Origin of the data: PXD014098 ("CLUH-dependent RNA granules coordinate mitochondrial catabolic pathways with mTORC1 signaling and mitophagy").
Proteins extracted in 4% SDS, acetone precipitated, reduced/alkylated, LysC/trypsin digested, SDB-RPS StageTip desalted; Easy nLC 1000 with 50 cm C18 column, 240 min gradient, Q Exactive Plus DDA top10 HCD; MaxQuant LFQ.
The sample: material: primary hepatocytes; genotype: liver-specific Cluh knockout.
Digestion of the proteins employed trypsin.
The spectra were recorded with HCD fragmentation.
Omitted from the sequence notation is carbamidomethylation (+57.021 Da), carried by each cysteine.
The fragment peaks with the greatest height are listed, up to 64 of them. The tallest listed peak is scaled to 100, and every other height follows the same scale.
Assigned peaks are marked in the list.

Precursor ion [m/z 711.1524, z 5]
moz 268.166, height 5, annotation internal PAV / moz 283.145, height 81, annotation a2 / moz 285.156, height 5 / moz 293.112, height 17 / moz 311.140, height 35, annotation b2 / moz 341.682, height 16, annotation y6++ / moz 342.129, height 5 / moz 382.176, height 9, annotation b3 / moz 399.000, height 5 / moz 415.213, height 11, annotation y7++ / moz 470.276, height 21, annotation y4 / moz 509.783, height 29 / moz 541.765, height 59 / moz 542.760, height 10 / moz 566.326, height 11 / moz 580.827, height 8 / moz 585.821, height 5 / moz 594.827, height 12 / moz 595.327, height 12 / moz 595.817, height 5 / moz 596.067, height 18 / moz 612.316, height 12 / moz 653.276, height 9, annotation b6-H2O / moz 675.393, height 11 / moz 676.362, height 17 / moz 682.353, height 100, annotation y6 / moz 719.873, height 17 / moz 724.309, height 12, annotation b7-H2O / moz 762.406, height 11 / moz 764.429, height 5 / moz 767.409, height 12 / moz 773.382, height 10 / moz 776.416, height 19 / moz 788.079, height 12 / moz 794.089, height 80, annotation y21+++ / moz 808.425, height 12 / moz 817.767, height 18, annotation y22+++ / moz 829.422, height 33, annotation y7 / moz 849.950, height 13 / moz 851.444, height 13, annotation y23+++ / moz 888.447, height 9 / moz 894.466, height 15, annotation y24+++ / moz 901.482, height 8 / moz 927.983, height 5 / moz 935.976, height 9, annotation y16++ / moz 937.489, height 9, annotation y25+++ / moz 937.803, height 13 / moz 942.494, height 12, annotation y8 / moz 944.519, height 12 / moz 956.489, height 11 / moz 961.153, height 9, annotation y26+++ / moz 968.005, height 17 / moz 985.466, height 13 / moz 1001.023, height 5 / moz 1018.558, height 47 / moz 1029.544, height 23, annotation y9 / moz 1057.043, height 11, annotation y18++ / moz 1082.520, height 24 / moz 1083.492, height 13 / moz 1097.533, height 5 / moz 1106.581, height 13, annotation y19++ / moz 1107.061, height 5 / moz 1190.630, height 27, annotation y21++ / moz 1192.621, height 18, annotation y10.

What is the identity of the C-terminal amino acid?
Lysine [K].

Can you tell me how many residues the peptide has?
32 residues long.

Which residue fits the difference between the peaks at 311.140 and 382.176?
The step is 71.036; alanine (A) has residue mass 71.037 and matches it.

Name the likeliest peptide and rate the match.
YFAGTMAEETAPAVLERHQGSLYSLFPDHSVK [very strong, 99%]

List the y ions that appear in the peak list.
y4, y6, y7, y8, y9, y10, y16, y18, y19, y21, y22, y23, y24, y25 and y26.